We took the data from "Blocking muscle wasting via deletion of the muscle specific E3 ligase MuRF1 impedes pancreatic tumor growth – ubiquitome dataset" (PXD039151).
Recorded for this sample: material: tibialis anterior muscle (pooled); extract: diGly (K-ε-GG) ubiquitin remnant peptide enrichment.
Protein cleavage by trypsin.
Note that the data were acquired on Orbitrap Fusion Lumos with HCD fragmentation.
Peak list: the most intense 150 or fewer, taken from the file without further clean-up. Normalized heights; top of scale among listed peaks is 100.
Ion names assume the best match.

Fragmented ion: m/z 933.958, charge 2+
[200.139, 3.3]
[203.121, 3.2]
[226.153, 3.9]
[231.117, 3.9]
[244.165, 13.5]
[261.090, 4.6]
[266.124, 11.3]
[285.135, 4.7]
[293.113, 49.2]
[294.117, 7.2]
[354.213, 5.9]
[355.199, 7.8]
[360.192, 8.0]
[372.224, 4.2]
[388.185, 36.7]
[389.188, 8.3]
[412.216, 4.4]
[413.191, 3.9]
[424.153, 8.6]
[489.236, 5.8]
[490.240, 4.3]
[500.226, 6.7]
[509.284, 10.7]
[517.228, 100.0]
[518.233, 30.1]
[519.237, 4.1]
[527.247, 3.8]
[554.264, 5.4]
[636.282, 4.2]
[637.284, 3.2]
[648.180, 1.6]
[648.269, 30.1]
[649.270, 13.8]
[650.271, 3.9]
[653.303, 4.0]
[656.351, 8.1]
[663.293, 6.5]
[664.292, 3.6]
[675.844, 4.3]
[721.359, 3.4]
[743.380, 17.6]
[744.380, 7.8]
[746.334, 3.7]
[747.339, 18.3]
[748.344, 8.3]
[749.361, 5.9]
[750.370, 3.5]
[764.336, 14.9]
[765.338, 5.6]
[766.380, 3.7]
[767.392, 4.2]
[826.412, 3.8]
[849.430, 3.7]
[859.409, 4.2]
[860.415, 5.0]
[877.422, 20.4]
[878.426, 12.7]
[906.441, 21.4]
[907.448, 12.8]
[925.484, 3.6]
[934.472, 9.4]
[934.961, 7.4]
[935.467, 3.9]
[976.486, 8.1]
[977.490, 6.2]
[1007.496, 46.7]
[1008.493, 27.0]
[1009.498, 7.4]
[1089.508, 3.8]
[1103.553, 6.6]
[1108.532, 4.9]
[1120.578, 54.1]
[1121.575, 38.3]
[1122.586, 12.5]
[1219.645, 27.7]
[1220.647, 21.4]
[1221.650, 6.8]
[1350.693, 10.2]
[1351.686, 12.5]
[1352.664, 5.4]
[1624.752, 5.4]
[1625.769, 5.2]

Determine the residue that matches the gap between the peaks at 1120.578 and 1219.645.
A difference of 99.067 is observed; it matches valine (V), residue mass 99.068.

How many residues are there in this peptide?
15 residues long.

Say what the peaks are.
244.165 y2 +PK | 372.224 y3 +Q | 509.284 y4 +H | 656.351 y5 +F | 743.380 y6 +S | 906.441 y7 +Y | 1007.496 y8 +T | 1120.578 y9 +L | 1219.645 y10 +V | 1350.693 y11 +M | 675.844 y11^2+ | 388.185 b3 +(-17.03)-QLY | 517.228 b4 +E | 648.269 b5 +M | 747.339 b6 +V | 860.415 b7 +L | 226.153 y2-H2O | 354.213 y3-H2O | 355.199 y3-NH3 | 1103.553 y9-NH3 | 360.192 a3 | 489.236 a4 | 203.121 internal MV-CO | 231.117 internal MV | 261.090 internal EM | 266.124 internal HQ | 285.135 internal FH | 293.113 internal YE | 413.191 internal FHQ | 424.153 internal YEM | 500.226 internal SFHQ | 294.117 internal YE isotope | 389.188 b3 isotope | 518.233 b4 isotope | 519.237 b4 2nd isotope | 649.270 b5 isotope | 650.271 b5 2nd isotope | 744.380 y6 isotope | 748.344 b6 isotope | 907.448 y7 isotope | 1008.493 y8 isotope | 1009.498 y8 2nd isotope | 1121.575 y9 isotope | 1122.586 y9 2nd isotope | 1220.647 y10 isotope | 1221.650 y10 2nd isotope | 1351.686 y11 isotope

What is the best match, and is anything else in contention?
(-17.03)-QLYEMVLTYSFHQPK
Conf.: confident, 99%

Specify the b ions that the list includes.
b3, b4, b5, b6 and b7.